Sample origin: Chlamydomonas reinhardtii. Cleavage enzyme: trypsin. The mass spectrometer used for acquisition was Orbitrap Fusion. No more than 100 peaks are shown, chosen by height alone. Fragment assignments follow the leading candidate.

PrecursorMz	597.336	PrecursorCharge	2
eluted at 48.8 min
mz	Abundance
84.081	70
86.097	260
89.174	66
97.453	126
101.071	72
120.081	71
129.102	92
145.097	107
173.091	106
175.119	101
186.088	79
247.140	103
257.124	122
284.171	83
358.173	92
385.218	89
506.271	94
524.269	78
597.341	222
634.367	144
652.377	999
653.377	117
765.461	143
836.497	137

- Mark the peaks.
    284.17 y2
  385.22 y3
  652.38 y6
  765.46 y7
  836.50 y8
  173.09 b2
  358.17 b4
  129.10 y1-H2O
  634.37 y6-H2O
  145.10 a2
  186.09 internal GQ
  257.12 internal GQA
  506.27 internal PGLTH
  84.08 imm. K-NH3
  86.10 imm. L/I
  101.07 imm. Q
  653.38 y6+i

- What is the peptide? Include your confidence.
  ATGQALPGLTHK (99%)